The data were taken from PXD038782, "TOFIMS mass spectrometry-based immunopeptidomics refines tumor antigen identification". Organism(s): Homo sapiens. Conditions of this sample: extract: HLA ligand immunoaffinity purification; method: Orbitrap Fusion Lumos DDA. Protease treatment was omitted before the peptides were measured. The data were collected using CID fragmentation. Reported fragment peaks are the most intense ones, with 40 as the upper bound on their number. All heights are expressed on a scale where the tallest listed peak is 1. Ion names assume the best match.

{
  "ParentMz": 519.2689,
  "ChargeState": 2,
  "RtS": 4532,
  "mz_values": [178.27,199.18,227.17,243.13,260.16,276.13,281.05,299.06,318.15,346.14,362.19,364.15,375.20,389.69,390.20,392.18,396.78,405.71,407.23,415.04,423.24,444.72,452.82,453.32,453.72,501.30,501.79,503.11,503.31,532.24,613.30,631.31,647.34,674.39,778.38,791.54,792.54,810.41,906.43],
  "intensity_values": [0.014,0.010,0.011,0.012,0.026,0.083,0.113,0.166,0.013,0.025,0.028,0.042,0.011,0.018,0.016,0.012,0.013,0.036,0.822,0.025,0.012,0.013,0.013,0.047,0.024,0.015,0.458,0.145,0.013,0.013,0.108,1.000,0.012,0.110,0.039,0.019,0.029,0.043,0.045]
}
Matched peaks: 260.16 is y2, 407.23 is y3, 674.39 is y6, 364.15 is b3, 532.24 is b5, 631.31 is b6, 778.38 is b7, 906.43 is b8, 243.13 is y2-NH3, 390.20 is y3-NH3, 346.14 is b3-H2O, 613.30 is b6-H2O, 276.13 is internal-FQ, 375.20 is internal-VFQ
Call: EYAPAVFQL
Match confidence: 99%
PTMs: none
Calculated monoisotopic mass: 1036.5229 Da
Share of listed intensity explained: 64%
Bonds covered: 5 of 8
Observed mass: 1036.523 Da
Stretches of unproven order: E1-A3, P4-A5